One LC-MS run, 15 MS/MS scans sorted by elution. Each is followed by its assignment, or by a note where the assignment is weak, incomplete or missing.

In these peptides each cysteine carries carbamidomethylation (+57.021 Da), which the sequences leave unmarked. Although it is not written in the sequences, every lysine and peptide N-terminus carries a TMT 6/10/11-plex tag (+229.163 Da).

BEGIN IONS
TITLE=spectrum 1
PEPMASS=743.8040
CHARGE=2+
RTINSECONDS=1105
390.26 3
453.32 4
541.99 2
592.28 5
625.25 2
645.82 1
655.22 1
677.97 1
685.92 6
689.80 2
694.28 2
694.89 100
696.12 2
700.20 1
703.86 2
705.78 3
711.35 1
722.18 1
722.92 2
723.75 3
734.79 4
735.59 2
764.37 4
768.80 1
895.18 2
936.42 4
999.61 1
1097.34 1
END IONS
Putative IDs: {"PGS(ph)GDGDSDQSR": "favoured, 65%", "another sequence or form": "outside chance, 35%"}
Identified fragments:
390.26  y3
453.32  b3-H3PO4
592.28  y5
625.25  b5-H3PO4
694.89  parent-H3PO4²⁺
734.79  parent-H2O²⁺
764.37  y7
936.42  y9
999.61  b9-H3PO4

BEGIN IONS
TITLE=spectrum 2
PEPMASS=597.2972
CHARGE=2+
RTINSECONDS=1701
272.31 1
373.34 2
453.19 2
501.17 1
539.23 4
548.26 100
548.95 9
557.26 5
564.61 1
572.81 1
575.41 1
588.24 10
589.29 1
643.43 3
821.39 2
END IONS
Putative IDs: {"PGS(ph)AAQTPR": "probable, 90%"}
Mass error: -0.5 ppm
From protein: Dihydropyrimidinase-related protein 1 (Crmp1, Q6P1J1)
Identified fragments:
272.31  y2
373.34  y3
548.26  parent-H3PO4²⁺
588.24  parent-H2O²⁺
643.43  y6

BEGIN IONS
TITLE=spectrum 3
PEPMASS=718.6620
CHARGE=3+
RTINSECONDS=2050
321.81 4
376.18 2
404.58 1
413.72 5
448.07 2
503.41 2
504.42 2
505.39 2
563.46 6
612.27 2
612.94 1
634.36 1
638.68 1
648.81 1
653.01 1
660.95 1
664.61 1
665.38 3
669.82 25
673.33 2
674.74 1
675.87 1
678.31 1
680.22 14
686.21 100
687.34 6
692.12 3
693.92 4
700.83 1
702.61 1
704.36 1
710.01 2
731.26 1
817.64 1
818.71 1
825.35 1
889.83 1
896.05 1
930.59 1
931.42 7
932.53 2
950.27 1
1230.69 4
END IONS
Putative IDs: no reliable match

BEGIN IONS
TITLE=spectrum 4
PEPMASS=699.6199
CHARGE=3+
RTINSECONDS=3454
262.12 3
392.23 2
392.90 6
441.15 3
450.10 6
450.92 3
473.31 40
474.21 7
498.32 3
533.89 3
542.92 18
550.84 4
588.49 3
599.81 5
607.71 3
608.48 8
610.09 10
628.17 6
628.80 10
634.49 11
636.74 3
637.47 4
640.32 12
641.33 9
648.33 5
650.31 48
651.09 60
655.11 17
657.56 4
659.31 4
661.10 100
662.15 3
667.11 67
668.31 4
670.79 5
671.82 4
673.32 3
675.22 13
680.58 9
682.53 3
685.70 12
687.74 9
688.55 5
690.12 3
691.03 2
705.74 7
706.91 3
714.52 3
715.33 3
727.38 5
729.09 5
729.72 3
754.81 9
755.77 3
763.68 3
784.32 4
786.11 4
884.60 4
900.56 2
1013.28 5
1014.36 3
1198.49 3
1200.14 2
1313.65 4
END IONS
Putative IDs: {"GDDAS(ph)EEGQN(deam)GSS(ph)PK": "probable, 90%"}
Mass error: -0.5 ppm
From protein: Alpha-adducin (Add1, Q9QYC0)
Identified fragments:
473.31  y2
474.21  y2+i
542.92  y8²⁺
550.84  b9-H3PO4²⁺
599.81  b9²⁺
608.48  b10-H3PO4²⁺
636.74  b11-H3PO4²⁺
640.32  y3
667.11  parent-H3PO4³⁺
680.58  b12-H3PO4²⁺
685.70  b11²⁺
727.38  y4
763.68  b13-H3PO4²⁺
784.32  y5
1013.28  b7
1014.36  b7+i
1198.49  b9

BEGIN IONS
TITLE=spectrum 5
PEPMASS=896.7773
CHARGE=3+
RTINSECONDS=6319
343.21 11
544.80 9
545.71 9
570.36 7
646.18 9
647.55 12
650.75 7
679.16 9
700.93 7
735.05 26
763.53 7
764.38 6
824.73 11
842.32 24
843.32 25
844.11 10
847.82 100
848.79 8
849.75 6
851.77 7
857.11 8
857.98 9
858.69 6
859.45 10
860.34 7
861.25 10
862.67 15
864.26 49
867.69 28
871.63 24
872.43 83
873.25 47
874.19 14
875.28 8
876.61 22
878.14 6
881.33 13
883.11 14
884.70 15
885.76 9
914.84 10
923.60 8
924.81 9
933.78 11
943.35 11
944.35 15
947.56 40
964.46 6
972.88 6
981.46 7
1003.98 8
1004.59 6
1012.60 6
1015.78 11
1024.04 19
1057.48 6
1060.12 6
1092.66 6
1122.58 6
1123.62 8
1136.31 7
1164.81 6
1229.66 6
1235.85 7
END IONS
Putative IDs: {"LPSPTAAPQQS(ph)ASQATPVTQGQ(deam)GR": "outside chance, 15%", "LPSPTAAPQQS(ph)ASQATPVTQ(deam)GQGR": "outside chance, 15%", "LPS(ph)PTAAPQQSASQATPVTQGQGR isolated at M+1": "outside chance, 10%", "LPSPTAAPQQ(deam)S(ph)ASQATPVTQGQGR": "outside chance, 5%", "another sequence or form": "uncertain, 55%"}
Identified fragments for the first candidate:
343.21  b1 or y3-H2O
647.55  y6
735.05  y14²⁺
843.32  y8
862.67  y17-H3PO4²⁺ or y16²⁺
864.26  parent-H3PO4³⁺
867.69  b7
933.78  y19-H3PO4²⁺
944.35  y9
964.46  b8
1012.60  b18-H2O²⁺
1015.78  y10
1024.04  y20-H2O²⁺
1092.66  b9
1136.31  b20²⁺

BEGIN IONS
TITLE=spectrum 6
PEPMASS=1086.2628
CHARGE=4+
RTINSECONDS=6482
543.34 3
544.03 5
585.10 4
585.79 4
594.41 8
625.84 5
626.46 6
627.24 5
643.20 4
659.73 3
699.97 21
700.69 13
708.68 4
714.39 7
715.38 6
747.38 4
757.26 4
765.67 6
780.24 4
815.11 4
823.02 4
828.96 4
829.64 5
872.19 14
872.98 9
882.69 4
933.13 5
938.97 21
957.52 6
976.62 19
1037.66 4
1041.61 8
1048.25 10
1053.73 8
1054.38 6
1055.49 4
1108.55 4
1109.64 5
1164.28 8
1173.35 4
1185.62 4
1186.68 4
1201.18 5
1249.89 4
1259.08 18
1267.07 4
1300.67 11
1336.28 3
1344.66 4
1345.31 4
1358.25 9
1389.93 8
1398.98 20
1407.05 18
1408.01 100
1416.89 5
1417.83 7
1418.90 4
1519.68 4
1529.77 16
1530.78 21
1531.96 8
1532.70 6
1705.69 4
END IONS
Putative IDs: {"QADVADQQTTELPAEN(deam)GETENQS(ph)PASEEEKEAK": "favoured, 70%", "QADVADQQTTELPAENGETEN(deam)QS(ph)PASEEEKEAK": "outside chance, 15%", "QADVADQQTTELPAENGETENQ(deam)S(ph)PASEEEKEAK": "outside chance, 5%"}
From protein: Non-histone chromosomal protein HMG-14 (Hmgn1, P18608)
Identified fragments for the first candidate:
714.39  b5
823.02  y11-H3PO4²⁺
829.64  b6
872.19  y11²⁺
957.52  b7
976.62  y22³⁺
1186.68  b9
1201.18  y17²⁺
1300.67  b22²⁺
1358.25  y21-H3PO4²⁺
1407.05  y21²⁺
1408.01  y8
1416.89  b11
1529.77  b12

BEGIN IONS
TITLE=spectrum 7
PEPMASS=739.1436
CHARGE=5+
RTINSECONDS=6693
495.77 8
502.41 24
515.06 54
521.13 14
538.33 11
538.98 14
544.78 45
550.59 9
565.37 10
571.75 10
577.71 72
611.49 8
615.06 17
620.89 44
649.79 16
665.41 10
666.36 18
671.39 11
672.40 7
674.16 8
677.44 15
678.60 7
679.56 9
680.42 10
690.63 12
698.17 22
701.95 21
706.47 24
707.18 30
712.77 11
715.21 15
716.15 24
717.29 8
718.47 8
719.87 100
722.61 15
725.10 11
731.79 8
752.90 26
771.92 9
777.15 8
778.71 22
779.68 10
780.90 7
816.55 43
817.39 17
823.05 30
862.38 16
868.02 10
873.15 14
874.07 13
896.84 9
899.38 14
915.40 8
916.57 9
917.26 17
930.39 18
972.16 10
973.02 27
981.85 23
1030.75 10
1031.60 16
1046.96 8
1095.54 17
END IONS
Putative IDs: {"KAEGATLSN(deam)ATGAVESTSQAGDRGS(ph)VS(ph)SYDR": "uncertain, 55%", "KAEGATLSNATGAVESTSQ(deam)AGDRGS(ph)VS(ph)SYDR": "outside chance, 20%", "another sequence or form": "outside chance, 25%"}
Identified fragments for the first candidate:
544.78  y9-H3PO4²⁺
565.37  b7²⁺
666.36  b9²⁺ or y12-H3PO4²⁺
701.95  b10²⁺
707.18  y5
719.87  parent-H3PO4⁵⁺
816.55  b13²⁺

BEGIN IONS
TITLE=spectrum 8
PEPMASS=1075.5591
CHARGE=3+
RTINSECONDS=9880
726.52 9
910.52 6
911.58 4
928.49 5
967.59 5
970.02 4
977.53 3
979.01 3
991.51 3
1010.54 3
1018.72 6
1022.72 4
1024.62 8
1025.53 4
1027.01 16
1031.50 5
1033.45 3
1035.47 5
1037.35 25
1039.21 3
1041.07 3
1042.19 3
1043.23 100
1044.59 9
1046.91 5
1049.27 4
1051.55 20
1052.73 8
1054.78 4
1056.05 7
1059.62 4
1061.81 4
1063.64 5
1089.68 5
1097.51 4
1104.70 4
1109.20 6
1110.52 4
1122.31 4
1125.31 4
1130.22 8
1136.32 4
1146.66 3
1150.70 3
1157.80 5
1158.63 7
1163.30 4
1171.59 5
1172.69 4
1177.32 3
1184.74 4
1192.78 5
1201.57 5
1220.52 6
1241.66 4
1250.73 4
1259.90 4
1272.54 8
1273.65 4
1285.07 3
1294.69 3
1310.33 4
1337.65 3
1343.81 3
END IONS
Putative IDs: {"GPRPGSLDYSSGEGLGLT(ph)FGGPSPGPVK": "outside chance, 25%", "GPRPGSLDYSS(ph)GEGLGLTFGGPSPGPVK": "outside chance, 20%", "GPRPGSLDYS(ph)SGEGLGLTFGGPSPGPVK": "outside chance, 15%", "GPRPGS(ph)LDYSSGEGLGLTFGGPSPGPVK": "outside chance, 10%", "another sequence or form": "outside chance, 30%"}
These differ only in where the modification sits.
Identified fragments for the first candidate:
726.52  y5
910.52  y7
967.59  y8
991.51  b8-H2O
1024.62  y9
1025.53  y9+i
1027.01  y19²⁺
1043.23  parent-H3PO4³⁺
1171.59  y10

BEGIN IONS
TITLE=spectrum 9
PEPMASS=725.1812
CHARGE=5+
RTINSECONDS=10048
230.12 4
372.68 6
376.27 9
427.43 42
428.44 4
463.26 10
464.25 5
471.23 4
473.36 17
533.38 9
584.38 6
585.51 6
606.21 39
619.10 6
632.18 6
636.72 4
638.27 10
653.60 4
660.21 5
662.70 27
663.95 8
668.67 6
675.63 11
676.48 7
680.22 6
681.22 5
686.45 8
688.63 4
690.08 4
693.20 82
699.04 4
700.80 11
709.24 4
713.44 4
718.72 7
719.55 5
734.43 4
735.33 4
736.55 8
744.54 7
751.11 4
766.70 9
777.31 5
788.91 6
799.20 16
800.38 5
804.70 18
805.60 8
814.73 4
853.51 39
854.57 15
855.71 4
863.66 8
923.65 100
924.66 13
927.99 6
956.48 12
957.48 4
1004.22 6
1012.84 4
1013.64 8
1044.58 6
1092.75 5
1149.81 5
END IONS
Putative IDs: {"SYS(ph)VDKS(ph)PQDEGLCLLKPPSVPK isolated at M+1": "uncertain, 40%", "S(ph)YSVDKS(ph)PQDEGLCLLKPPSVPK isolated at M+1": "outside chance, 20%", "SY(ph)SVDKS(ph)PQDEGLCLLKPPSVPK isolated at M+1": "outside chance, 15%", "S(ph)YS(ph)VDKSPQDEGLCLLKPPSVPK isolated at M+1": "outside chance, 5%"}
These differ only in where the modification sits.
From protein: [F-actin]-monooxygenase MICAL3 (Mical3, Q8CJ19)
Identified fragments for the first candidate:
376.27  y1
427.43  y6²⁺
473.36  y2
606.21  y7²⁺
662.70  y8²⁺
693.20  b7²⁺ or b8-H3PO4²⁺
799.20  y10²⁺
853.51  y6
854.57  y6+i
863.66  b10²⁺
923.65  b17³⁺
927.99  b11²⁺
956.48  b12²⁺
1149.81  b15²⁺

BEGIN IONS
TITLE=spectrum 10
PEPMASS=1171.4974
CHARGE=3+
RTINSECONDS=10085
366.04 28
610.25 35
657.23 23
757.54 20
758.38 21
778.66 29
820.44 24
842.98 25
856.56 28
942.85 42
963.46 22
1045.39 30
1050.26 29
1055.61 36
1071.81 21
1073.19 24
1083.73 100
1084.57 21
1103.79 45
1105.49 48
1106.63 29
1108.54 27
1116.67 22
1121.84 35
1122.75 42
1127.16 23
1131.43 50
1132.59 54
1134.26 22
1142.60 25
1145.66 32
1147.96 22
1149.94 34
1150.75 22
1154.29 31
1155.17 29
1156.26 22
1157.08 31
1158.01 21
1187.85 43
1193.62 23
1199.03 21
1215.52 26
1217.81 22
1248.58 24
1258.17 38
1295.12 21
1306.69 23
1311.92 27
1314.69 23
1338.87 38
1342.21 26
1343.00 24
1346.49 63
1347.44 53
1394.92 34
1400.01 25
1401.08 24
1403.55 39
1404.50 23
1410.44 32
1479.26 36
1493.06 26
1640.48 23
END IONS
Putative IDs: {"QDEDS(ph)DSEMGPPTEEPEEEDGAAFSFK isolated at M+1": "uncertain, 45%", "QDEDSDS(ph)EMGPPTEEPEEEDGAAFSFK isolated at M+1": "outside chance, 25%", "another sequence or form": "outside chance, 30%"}
These differ only in where the modification sits.
Identified fragments for the first candidate:
610.25  y3
757.54  y4
778.66  y12²⁺
842.98  y13²⁺
1071.81  y8
1083.73  y18²⁺
1215.52  b8
1258.17  b21-H3PO4²⁺
1314.69  y22²⁺
1346.49  b9
1347.44  b9+i
1403.55  b10
1404.50  b10+i

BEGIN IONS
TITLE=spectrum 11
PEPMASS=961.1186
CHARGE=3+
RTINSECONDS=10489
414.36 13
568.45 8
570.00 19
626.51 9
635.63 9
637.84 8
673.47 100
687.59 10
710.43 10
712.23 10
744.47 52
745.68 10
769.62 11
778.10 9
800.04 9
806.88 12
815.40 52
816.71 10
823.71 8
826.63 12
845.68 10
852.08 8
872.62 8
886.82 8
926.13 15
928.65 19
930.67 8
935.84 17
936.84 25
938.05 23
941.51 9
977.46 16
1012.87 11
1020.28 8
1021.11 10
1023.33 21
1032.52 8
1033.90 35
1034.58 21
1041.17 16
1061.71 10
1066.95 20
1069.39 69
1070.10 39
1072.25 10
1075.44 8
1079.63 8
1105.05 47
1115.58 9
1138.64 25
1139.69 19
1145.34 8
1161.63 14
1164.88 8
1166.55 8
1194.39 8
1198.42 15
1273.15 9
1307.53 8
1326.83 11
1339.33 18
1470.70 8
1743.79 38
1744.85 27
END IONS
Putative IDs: {"AIQAGCS(ph)QDDDCLPLLAAPASVSGR": "probable, 90%"}
Mass error: -0.4 ppm
From protein: Disks large-associated protein 3 (Dlgap3, Q6PFD5)
Identified fragments:
414.36  b2
570.00  y12²⁺
626.51  y13²⁺
673.47  y7
744.47  y8
806.88  b12-H2O²⁺
815.40  y9
823.71  b13-H3PO4²⁺
977.46  b15²⁺ or y19-H3PO4²⁺
1033.90  b16²⁺
1069.39  b17²⁺
1105.05  b18²⁺
1138.64  y12
1139.69  y12+i
1161.63  y22-H2O²⁺
1273.15  b22-H2O²⁺
1470.70  b11
1743.79  b13
1744.85  b13+i

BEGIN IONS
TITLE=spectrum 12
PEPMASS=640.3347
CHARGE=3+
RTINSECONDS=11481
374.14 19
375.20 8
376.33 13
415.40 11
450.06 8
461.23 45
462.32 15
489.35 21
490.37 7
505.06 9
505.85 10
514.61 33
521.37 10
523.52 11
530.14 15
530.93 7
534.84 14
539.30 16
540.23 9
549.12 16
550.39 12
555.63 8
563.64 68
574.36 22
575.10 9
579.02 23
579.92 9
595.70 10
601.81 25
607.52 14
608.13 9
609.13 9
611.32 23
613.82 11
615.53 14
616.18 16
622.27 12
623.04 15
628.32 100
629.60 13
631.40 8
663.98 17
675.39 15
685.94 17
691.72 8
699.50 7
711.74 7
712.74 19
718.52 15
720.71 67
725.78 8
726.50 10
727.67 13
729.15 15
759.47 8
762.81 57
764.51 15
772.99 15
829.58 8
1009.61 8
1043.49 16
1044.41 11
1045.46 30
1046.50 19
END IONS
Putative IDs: {"LFS(ph)SLGELSTISAQR isolated at M+1": "uncertain, 60%", "LFSS(ph)LGELSTISAQR isolated at M+1": "outside chance, 35%"}
These differ only in where the modification sits.
From protein: SH3 and multiple ankyrin repeat domains protein 3 (Shank3, Q4ACU6)
Identified fragments for the first candidate:
374.14  y3
461.23  y4
490.37  b2
574.36  y5
579.02  b8²⁺ or y11-H2O²⁺
607.52  parent-H3PO4³⁺
631.40  y12²⁺
663.98  b10-H2O²⁺
675.39  y6
720.71  b11-H2O²⁺
772.99  b12²⁺
1043.49  b7
1044.41  b7+i

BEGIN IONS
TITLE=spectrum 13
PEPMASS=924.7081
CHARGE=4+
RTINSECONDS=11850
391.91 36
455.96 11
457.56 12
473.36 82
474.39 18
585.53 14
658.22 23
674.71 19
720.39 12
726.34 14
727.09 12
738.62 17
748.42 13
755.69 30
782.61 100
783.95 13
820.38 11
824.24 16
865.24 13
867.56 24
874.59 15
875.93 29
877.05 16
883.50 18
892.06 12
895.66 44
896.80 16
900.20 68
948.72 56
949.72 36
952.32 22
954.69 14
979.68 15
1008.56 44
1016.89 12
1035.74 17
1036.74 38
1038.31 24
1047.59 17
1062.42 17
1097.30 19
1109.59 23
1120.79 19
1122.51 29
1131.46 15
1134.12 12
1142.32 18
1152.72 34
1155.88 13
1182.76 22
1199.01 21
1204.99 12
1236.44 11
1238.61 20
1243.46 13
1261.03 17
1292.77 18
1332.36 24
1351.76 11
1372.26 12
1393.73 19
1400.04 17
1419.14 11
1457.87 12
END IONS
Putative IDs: {"VQPPSPLPS(ph)SIDSNSS(ph)PEEATQFQPIVPK isolated at M+1": "outside chance, 15%", "VQPPSPLPSS(ph)IDSNSS(ph)PEEATQFQPIVPK isolated at M+1": "outside chance, 10%", "VQPPSPLPSSIDS(ph)NSS(ph)PEEATQFQPIVPK isolated at M+1": "outside chance, 10%", "VQPPSPLPSSIDSNS(ph)S(ph)PEEATQFQPIVPK isolated at M+1": "outside chance, 10%", "another sequence or form": "uncertain, 55%"}
These differ only in where the modification sits.
Identified fragments for the first candidate:
391.91  y5²⁺
455.96  y6²⁺
457.56  b2
473.36  y2
474.39  y2+i
720.39  b5-H2O
738.62  b5
782.61  y5
865.24  b14²⁺
900.20  parent-H3PO4⁴⁺
948.72  b7
949.72  b7+i
1035.74  y17-H3PO4²⁺
1120.79  b19-H3PO4²⁺
1142.32  y18²⁺
1199.01  y19²⁺
1204.99  b20²⁺

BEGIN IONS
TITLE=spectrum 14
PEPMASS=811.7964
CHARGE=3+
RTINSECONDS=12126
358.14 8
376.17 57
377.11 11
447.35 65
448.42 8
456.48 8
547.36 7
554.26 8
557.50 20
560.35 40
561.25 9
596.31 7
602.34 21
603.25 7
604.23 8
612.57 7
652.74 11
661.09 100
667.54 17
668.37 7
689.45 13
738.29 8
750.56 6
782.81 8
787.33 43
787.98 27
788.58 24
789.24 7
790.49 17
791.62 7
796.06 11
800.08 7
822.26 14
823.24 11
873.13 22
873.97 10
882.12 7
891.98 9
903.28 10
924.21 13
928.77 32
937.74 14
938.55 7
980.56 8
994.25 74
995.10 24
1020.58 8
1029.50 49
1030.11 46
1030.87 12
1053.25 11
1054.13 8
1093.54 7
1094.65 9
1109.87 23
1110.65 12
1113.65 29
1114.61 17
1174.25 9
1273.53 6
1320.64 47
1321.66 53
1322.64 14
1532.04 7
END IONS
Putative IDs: {"QPS(ph)ITTGVNIPIITELAK": "favoured, 70%", "QPSIT(ph)TGVNIPIITELAK": "outside chance, 20%", "QPSITT(ph)GVNIPIITELAK": "outside chance, 10%"}
These differ only in where the modification sits.
From protein: Calcium-activated potassium channel subunit alpha-1 (Kcnma1, Q08460)
Identified fragments for the first candidate:
358.14  b1
376.17  y1
377.11  y1+i
447.35  y2
448.42  y2+i
547.36  b8²⁺
557.50  y8²⁺
560.35  y3
561.25  y3+i
604.23  b9²⁺ or b3-H2O
661.09  b10²⁺
689.45  y4
738.29  b5-H3PO4
790.49  y5
791.62  y5+i
822.26  b13²⁺
873.13  b14²⁺
928.77  b15-H2O²⁺
937.74  b15²⁺
980.56  b17-H3PO4²⁺
994.25  b16²⁺ or b7
1020.58  b17-H2O²⁺
1029.50  b17²⁺
1093.54  b8
1113.65  y8
1114.61  y8+i
1320.64  b10

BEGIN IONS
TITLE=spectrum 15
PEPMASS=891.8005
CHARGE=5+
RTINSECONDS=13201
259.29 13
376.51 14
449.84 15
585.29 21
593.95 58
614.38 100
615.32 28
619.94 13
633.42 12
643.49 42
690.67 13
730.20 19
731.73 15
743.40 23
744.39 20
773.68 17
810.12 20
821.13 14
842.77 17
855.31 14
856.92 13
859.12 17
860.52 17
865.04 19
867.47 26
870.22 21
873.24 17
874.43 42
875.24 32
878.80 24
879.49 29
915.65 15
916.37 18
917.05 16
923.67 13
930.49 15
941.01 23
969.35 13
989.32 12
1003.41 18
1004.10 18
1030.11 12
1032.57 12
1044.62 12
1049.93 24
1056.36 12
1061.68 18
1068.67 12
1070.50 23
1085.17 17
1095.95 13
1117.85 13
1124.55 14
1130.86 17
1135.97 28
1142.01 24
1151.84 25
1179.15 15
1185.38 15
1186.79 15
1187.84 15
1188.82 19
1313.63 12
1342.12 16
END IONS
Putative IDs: {"DVAGASWGNVSGEEEEEEDGPAVLVEQLT(ph)DSAMEPTGPSR isolated at M+1": "outside chance, 35%", "DVAGASWGNVS(ph)GEEEEEEDGPAVLVEQLTDSAMEPTGPSR isolated at M+1": "outside chance, 35%", "DVAGASWGNVSGEEEEEEDGPAVLVEQLTDS(ph)AMEPTGPSR isolated at M+1": "outside chance, 15%"}
These differ only in where the modification sits.
From protein: Guanine nucleotide-binding protein-like 1 (Gnl1, P36916)
Identified fragments for the first candidate:
259.29  y5²⁺
593.95  b10²⁺
614.38  y6
615.32  y6+i
643.49  b5
743.40  y7
874.43  y8
1032.57  y10
1070.50  b9-NH3
1313.63  b12-NH3

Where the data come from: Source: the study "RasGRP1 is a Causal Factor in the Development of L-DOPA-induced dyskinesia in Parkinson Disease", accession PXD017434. The specimen is from Mus musculus. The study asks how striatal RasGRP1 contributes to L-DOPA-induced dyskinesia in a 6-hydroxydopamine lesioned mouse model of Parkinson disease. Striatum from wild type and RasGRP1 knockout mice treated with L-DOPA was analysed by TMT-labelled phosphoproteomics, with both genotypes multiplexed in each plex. Sample conditions: material: striatum; treatment: L-DOPA; extract: phosphopeptide enrichment (Fe-NTA). Proteolysis: trypsin. MS2 spectra: CID, acquired on Orbitrap Fusion. Fragment masses are of low resolution, good to about 0.5 m/z.